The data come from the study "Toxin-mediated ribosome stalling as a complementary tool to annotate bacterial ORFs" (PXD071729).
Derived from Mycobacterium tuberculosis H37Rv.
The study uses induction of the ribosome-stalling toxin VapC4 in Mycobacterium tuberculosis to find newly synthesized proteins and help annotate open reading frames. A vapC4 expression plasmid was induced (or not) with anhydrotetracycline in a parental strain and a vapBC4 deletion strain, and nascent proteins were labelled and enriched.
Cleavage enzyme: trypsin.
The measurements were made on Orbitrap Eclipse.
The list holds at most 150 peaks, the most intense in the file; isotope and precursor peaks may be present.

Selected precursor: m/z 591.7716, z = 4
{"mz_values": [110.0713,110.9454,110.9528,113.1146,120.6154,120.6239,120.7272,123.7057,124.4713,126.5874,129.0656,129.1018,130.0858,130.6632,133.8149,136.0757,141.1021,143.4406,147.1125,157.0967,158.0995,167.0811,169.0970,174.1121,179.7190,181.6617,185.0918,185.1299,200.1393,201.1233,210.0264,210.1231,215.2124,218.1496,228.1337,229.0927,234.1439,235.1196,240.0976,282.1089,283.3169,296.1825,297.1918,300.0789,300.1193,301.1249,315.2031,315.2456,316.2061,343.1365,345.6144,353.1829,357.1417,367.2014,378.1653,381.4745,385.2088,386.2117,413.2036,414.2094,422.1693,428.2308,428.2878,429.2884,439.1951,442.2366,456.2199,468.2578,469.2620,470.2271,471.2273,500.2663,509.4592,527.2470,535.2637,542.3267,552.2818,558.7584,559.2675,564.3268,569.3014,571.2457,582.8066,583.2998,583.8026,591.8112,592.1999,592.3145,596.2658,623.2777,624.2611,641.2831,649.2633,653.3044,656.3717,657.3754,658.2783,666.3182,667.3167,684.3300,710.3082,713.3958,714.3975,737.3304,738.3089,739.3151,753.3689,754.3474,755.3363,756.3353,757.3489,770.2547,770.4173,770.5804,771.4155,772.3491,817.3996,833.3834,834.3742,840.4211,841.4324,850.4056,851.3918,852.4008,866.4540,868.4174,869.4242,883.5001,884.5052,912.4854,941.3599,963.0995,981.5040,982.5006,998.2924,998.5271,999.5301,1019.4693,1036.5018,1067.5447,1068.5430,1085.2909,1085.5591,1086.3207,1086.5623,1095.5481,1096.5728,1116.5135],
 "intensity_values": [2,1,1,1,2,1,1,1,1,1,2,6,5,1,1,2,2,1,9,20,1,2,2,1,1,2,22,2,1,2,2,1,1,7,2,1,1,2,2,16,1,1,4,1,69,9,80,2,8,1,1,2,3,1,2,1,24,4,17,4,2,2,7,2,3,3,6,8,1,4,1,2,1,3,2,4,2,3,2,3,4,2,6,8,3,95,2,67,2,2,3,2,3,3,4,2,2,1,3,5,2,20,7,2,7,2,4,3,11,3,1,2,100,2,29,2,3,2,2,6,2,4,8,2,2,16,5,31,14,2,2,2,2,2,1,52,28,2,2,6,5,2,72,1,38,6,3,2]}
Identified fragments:
H immonium	110.0713
y1-18	129.1018
y1-17	130.0858
Y immonium	136.0757
y1	147.1125
y2	234.1439
b2-18	240.0976
b3-18	353.1829
y4	468.2578
y4 M+1	469.2620
y10^2	558.7584
b5-18	653.3044
y15-17^2	757.3489
y7	817.3996
b6	834.3742
y9	1019.4693
y10	1116.5135
Peptide call: EQIYHYVGNGSPDSPHDPHSK, 90%
Modifications: none; Chemical formula: C103H146N30O35; Theoretical neutral mass: 2363.0567 Da; Error: +0.3 ppm; Intensity explained: 5%; Cleavages seen: 7 of 20; Source protein: Aconitate hydratase A (acn, O53166)